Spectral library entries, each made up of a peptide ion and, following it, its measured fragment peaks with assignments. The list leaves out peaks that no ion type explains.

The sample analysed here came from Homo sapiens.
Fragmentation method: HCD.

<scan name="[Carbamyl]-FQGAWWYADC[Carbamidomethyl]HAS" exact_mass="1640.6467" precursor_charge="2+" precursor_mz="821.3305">
<x>120.0807 136.0756 159.0919 163.0871 186.0871 191.0813 209.1033 257.1241 298.0967 302.1136 314.1457 319.1407 359.1347 369.1344 373.1644 376.1617 413.1240 447.1996 456.1661 474.1750 484.1611 589.2076 633.2800 642.2328 660.2416 823.3046 991.3856 1009.3938 1323.5396</x>
<RelativeIntensity>3076 1040 3865 2227 2339 1566 1188 1105 978 1020 2163 3267 1769 1632 648 10000 1016 2295 1470 2194 1641 1354 1218 630 1941 2496 1165 1610 942</RelativeIntensity>
<assignment>"immonium F" "immonium Y" "immonium W" "a1" "int QG" "b1" "int HA" "int QGA" "int C[Carbamidomethyl]H" "b2-NH3" "y3" "b2" "b3-NH3" "int C[Carbamidomethyl]HA" "int WW" "b3" "int DC[Carbamidomethyl]H" "b4" "y4-H2O" "y4" "int ADC[Carbamidomethyl]H" "y5" "b5" "y6-H2O" "y6" "y7" "y8-H2O" "y8" "y11"</assignment>
</scan>
Reliability: 99%

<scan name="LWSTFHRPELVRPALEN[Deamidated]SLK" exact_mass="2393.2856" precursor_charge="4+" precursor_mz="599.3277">
<x>260.1971 272.1752 300.1708 347.2280 462.2543 587.3322 620.8663 670.0341 699.0475 733.9139 761.0746 872.4726 910.4753 1068.0591</x>
<RelativeIntensity>218 2728 1281 1416 223 596 273 940 10000 329 3098 715 315 329</RelativeIntensity>
<assignment>"y2" "a2" "b2" "y3" "y4" "y15^3" "y11^2" "y17^3" "y18^3" "y13^2" "y19^3" "y8" "b7-H2O" "b18^2"</assignment>
</scan>
Reliability: 99%

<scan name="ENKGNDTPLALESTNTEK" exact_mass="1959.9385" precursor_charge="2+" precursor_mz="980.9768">
<x>244.0944 276.1549 491.2513 543.2609 658.2754 679.3241 808.3602 859.4244 921.4570 971.9660 992.4922 1040.5150 1202.6219 1303.6919 1418.7056 1589.7445</x>
<RelativeIntensity>722 775 1034 1315 988 4256 4090 3064 4098 6069 4117 943 10000 2868 1590 1872</RelativeIntensity>
<assignment>"b2" "y2" "y4" "b5" "b6" "y6" "y7" "y16^2" "y8" "precursor-H2O^2" "y9" "b10" "y11" "y12" "y13" "y15"</assignment>
</scan>
Reliability: 99%

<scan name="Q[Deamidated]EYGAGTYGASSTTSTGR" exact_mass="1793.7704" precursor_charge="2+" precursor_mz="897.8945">
<x>136.0763 175.1198 221.0938 231.0985 232.1407 241.0832 259.0933 292.1320 333.1888 404.1480 420.2203 422.1569 461.1674 521.2719 532.2070 550.2169 589.2268 622.3182 678.3088 690.2775 708.2788 709.3523 759.8456 768.8543 796.3816 853.3472 867.4156 924.4406 1087.5066 1188.5521 1227.5665 1245.5684 1316.6030</x>
<RelativeIntensity>2515 219 369 812 503 508 2174 284 455 1409 1212 308 2395 1027 1065 234 337 930 278 1218 313 1604 443 1530 4243 376 1566 10000 6104 2209 881 5010 389</RelativeIntensity>
<assignment>"immonium Y" "y1" "int YG" "a2" "y2" "b2-H2O" "b2" "int YGA" "y3" "b3-H2O" "y4" "b3" "b4-H2O" "y5" "b5-H2O" "b5" "b6-H2O" "y6" "y15-H2O^2" "b7-H2O" "b7" "y7" "y16-H2O^2" "y16^2" "y8" "b8-H2O" "y9" "y10" "y11" "y12" "y13-H2O" "y13" "y14"</assignment>
</scan>
Reliability: 99%

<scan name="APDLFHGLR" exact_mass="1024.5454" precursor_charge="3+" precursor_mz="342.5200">
<x>110.0720 112.0880 120.0814 141.1027 143.1188 157.1088 158.0931 169.0978 171.1137 175.1195 185.0925 195.0888 201.1241 213.0876 229.1189 233.1658 241.6465 257.1406 261.1601 271.1772 285.1352 288.2038 308.1712 315.1803 326.1718 328.2028 345.2255 398.2196 429.2365 465.2571 473.2424 482.2852 513.2484 612.3291 629.3538 742.4384 857.4684</x>
<RelativeIntensity>5454 297 3628 2159 333 127 806 442 144 3787 1945 660 6392 6284 1803 684 1069 526 124 108 1493 715 363 757 3101 400 10000 307 612 480 508 7915 245 294 5679 1570 983</RelativeIntensity>
<assignment>"immonium H" "immonium R-NH3" "immonium F" "a2" "int GL-CO" "y1-H2O" "y1-NH3" "b2" "int GL" "y1" "int PD-CO" "int HG" "int DL-CO" "int PD" "int DL" "int LF-CO" "y4^2" "int FH-CO" "int LF" "y2-NH3" "int FH" "y2" "int HGL" "y5^2" "int PDL" "y3-NH3" "y3" "int LFH" "y7^2" "y4-NH3" "int PDLF" "y4" "int DLFH" "y5-NH3" "y5" "y6" "y7"</assignment>
</scan>
Reliability: 90%

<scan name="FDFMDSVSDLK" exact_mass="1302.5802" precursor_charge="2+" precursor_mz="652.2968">
<x>104.0530 120.0807 129.1021 130.0862 147.1126 235.1066 260.1966 263.1021 284.1237 302.1340 334.1077 375.2219 389.1671 394.1414 410.1700 462.2533 648.3491 763.3810 894.4222 1156.5215</x>
<RelativeIntensity>371 10000 1450 381 1305 1564 1043 2010 203 382 180 201 178 156 161 499 391 1375 684 207</RelativeIntensity>
<assignment>"immonium M" "immonium F" "y1-H2O" "y1-NH3" "y1" "a2" "y2" "b2" "int DSV-H2O" "int DSV" "int MDS" "y3" "int DSVS" "int DFM" "b3" "y4" "y6" "y7" "y8" "y10"</assignment>
</scan>
Reliability: 99%